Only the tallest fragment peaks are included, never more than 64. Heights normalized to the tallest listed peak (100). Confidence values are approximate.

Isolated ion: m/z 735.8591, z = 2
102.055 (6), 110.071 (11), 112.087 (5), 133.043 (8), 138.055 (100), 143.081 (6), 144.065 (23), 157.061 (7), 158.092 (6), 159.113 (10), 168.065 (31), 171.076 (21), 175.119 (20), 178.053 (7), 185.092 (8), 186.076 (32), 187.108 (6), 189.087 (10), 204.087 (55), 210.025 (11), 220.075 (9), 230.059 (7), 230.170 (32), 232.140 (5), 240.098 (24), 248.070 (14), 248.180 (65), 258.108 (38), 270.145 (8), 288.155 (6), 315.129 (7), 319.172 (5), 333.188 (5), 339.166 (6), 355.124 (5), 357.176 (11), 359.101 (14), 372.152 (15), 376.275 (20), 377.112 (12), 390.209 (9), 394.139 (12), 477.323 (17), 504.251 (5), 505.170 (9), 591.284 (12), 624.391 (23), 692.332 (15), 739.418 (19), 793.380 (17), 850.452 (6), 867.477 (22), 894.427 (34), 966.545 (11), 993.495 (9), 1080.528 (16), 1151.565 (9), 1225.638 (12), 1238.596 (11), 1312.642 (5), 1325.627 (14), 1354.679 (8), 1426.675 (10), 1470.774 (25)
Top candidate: C(+57.02)SEQVQDFTK(+229.16)
Probability: 99%
Chemical formula: C59[13C]4H100N15[15N]O22S
Calculated mass: 1469.7023 Da
Precursor mass error: +0.9 ppm
Explained intensity: 22%
Cleavages seen: 8 of 9
Protein match: COX assembly mitochondrial protein homolog (CMC1, Q7Z7K0)
Residues: 31-40
Species: Homo sapiens
Observed mass: 1469.704 Da
Order taken from the database: C1-S2
Peak identities:
230.17: whole tag
624.39: y3
867.48: y5
376.28: y1
739.42: y4
477.32: y2
248.07: b2
359.10: b3-H2O
377.11: b3
966.55: y6
505.17: b4
220.08: a2
133.04: a1
230.06: b2-H2O
850.45: y5-NH3
102.06: Imm-E

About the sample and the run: Sample from Homo sapiens. Sample details: material: esophageal biopsy; multiplexed: Barrett's esophagus, paired adjacent normal and non-Barrett's control biopsies. Peptides were generated by digestion with trypsin. Acquired on Q Exactive HF-X. Where isotope peaks gave a fragment's charge, it was converted to its singly charged m/z.